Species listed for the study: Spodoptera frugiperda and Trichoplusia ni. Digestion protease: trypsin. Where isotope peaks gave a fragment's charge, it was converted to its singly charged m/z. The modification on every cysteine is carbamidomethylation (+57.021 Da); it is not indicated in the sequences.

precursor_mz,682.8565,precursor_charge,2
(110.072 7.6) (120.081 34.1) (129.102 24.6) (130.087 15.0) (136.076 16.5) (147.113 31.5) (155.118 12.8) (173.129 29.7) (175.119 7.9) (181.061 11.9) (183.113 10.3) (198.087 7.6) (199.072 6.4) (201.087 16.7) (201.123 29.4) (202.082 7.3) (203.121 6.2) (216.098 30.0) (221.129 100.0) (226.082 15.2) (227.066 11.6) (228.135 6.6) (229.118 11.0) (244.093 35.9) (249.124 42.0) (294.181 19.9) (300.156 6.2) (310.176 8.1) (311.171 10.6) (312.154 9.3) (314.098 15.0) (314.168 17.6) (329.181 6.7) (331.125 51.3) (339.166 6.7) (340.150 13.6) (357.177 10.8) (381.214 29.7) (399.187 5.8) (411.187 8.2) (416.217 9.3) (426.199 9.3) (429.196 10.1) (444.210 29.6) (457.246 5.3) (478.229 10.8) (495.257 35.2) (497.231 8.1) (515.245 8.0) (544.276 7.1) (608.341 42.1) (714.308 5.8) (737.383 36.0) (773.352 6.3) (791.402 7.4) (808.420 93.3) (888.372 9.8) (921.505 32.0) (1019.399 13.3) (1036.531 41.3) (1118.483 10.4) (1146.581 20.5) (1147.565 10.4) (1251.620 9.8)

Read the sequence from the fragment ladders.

For precursor m/z 682.8565 and charge 2+: neutral mass 1363.698 Da.

y-ion series, C-terminus onward, starting at 19.018 (water plus a proton):
y1 147.113: +128.095 = K
y2 294.181: +147.068 = F
y3 381.214: +87.033 = S
y4 495.257: +114.043 = N
y5 608.341: +113.084 = L/I
y6 737.383: +129.042 = E
y7 808.420: +71.037 = A
y8 921.505: +113.085 = L/I
y9 1036.531: +115.026 = D
y11 1251.620: +215.089 = a gap that fits N + T, or Q + S (order open)
From the last y ion to the intact peptide (MH+): 113.09 = L/I

b-ion ladder, read starting at the N-terminus, from a single proton (1.007):
b2 201.123: +200.116 = a gap that fits L/I + S, or T + V (order open)
b3 329.181: +128.058 = Q
b4 444.210: +115.029 = D

b 201.123 plus y 1251.620 differs from the neutral mass plus two protons by 87.03 = S

This spectrum was matched to LSQDIAELNSFK, which has a computed mass of 1363.698 Da. The steps do not tell L from I, so the letters chosen there are not shown by the ladders.

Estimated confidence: very high, 99%
Assignments: 120.08 = imm(F), 129.10 = y1-H2O, 130.09 = y1-NH3, 147.11 = y1, 173.13 = a2, 183.11 = b2-H2O, 198.09 = internal-SQ-H2O, 201.09 = internal-AE, 201.12 = b2, 202.08 = internal-NS, 216.10 = internal-SQ, 228.14 = internal-LN, 229.12 = internal-DI, 244.09 = internal-QD, 294.18 = y2, 300.16 = internal-DIA, 311.17 = b3-H2O, 312.15 = b3-NH3, 314.17 = internal-IAE, 329.18 = b3, 331.13 = internal-SQD, 357.18 = internal-QDI, 381.21 = y3, 416.22 = a4, 426.20 = b4-H2O, 429.20 = internal-DIAE, 444.21 = b4, 478.23 = y4-NH3, 495.26 = y4, 608.34 = y5, 737.38 = y6, 808.42 = y7, 921.51 = y8, 1036.53 = y9, 1146.58 = y10-H2O, 1147.57 = y10-NH3, 1251.62 = y11